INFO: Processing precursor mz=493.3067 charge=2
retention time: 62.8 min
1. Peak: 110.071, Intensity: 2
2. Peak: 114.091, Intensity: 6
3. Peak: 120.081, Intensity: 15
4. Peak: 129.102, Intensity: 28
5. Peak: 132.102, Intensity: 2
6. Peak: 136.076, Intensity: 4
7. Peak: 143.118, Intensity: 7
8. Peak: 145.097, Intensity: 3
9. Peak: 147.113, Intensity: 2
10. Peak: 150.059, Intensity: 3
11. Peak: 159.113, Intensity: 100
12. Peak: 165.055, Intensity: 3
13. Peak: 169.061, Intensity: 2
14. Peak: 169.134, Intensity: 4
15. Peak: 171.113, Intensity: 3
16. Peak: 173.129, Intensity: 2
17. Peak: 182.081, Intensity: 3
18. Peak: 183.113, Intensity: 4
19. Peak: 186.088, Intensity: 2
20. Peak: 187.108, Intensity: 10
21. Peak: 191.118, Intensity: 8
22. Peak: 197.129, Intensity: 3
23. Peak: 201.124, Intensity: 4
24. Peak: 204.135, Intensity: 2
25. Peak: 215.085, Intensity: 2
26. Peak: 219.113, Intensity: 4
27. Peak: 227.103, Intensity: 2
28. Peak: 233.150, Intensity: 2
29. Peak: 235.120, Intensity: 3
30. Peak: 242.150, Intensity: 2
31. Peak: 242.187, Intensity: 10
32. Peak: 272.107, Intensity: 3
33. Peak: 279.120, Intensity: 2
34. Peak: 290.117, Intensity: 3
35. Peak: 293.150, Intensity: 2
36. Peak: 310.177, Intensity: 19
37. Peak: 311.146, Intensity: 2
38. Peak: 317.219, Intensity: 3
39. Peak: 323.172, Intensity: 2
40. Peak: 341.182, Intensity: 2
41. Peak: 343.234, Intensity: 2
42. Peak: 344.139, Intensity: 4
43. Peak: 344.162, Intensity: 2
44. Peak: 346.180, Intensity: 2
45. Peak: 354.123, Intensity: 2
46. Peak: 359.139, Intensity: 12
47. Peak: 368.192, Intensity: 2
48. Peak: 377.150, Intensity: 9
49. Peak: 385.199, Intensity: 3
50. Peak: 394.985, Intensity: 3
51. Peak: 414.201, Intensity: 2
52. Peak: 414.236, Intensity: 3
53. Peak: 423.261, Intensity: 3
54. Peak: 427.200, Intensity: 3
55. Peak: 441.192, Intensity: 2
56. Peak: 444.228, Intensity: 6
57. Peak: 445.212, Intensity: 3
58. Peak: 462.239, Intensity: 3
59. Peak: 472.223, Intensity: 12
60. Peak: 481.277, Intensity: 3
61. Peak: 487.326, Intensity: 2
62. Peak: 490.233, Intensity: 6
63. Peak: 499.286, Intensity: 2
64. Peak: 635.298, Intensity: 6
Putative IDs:
#1 KLQEVIAGK | 0.90
PTMs: none
Formula: C44H80N12O13
Monoisotopic mass: 984.5968 Da
Mass error: +2.1 ppm
Matched intensity: 16%
Bonds covered: 4 of 8
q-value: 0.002
Protein: Breast cancer metastasis-suppressor 1-like protein (BRMS1L, Q5PSV4)
Residues: 90-98
Protein's organism: Homo sapiens
Order not fixed by the main ion series: K1-L2, Q3-E4, V5-A7
Peaks accounted for: 129.102 (y1-H2O), 147.113 (y1), 187.108 (y2-NH3), 204.135 (y2), 242.187 (b2), 481.277 (b4-H2O), 487.326 (y5), 499.286 (b4)

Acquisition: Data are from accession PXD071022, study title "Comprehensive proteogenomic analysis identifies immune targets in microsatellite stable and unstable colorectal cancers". Derived from Homo sapiens. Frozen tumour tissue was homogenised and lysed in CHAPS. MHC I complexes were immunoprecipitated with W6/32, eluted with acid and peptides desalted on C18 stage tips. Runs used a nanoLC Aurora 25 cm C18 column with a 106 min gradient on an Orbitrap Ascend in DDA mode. No protease step here; the peptides were measured undigested. Measurements were performed with Orbitrap Ascend as the instrument.